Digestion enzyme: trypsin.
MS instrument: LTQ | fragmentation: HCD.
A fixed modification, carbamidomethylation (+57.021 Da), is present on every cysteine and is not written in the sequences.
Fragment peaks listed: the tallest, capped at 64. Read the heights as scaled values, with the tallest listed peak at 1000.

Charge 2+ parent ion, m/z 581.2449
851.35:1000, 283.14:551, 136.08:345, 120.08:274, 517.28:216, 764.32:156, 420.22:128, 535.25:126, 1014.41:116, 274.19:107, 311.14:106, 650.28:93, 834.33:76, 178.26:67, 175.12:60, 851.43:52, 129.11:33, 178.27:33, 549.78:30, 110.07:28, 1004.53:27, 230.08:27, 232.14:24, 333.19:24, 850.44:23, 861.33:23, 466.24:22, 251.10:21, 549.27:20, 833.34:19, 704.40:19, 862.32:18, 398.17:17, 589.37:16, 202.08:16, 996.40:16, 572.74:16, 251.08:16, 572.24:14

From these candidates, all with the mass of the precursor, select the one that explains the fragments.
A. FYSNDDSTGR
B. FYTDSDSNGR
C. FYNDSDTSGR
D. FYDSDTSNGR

Choice A (FYSNDDSTGR).

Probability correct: 99%
Marked peaks: 120.08 [imm F]; 136.08 [imm Y]; 175.12 [y1]; 202.08 [int. SN]; 232.14 [y2]; 251.10 [int. YS]; 283.14 [a2]; 311.14 [b2]; 333.19 [y3]; 398.17 [b3]; 420.22 [y4]; 535.25 [y5]; 572.24 [p-H2O 2+]; 572.74 [p-NH3 2+]; 650.28 [y6]; 764.32 [y7]; 833.34 [y8-H2O]; 834.33 [y8-NH3]; 851.35 [y8]; 996.40 [y9-H2O]; 1014.41 [y9]